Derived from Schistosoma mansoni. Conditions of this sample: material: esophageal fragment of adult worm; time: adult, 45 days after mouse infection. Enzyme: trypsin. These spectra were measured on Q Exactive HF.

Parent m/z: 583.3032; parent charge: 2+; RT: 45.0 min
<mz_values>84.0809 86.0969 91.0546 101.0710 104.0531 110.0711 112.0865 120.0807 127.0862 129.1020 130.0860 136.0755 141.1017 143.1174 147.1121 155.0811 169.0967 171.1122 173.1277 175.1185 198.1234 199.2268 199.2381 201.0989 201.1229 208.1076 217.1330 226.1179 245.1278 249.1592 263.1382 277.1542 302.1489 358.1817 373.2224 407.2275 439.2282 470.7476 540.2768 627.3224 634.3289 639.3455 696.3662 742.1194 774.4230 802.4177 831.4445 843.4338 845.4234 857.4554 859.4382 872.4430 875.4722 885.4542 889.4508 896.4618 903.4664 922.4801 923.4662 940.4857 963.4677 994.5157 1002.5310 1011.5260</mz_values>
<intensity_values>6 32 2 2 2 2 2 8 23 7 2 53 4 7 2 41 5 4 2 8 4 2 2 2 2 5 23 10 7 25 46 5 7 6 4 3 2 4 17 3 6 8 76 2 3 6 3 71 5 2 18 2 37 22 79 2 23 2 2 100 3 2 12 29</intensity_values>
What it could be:
  GPAPFGVTTYR, probability 99%
Formula: C54H80N14O15
Backbone bonds with an ion: 8 of 10
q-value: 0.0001
Species: Schistosoma mansoni
Residues the ladder does not order: G1-P2, T9-Y10
What each peak is:
mz,ion
940.4857,y8
696.3662,y6
843.4338,y7
136.0755,Y immonium
155.0811,b2
1011.5260,y9
217.1330,int(PF-28)
127.0862,a2
540.2768,y4
226.1179,b3
639.3455,y5
120.0807,F immonium
175.1185,y1
245.1278,int(PF)
302.1489,int(PFG)
208.1076,b3-18
169.0967,int(PA)
470.7476,y8^2+
198.1234,a3
141.1017,int(PA-28)
923.4662,y8-17
922.4801,y8-18
173.1277,int(VT-28)
201.1229,int(VT)
439.2282,y3
112.0865,R-17 immonium
Likely also present: YLSNRPATPF (2+, m/z 583.30): y2 263.1382, b2 277.1542, b5 634.3289, b7 802.4177, y8 889.4508, b8 903.4664, y9 1002.5310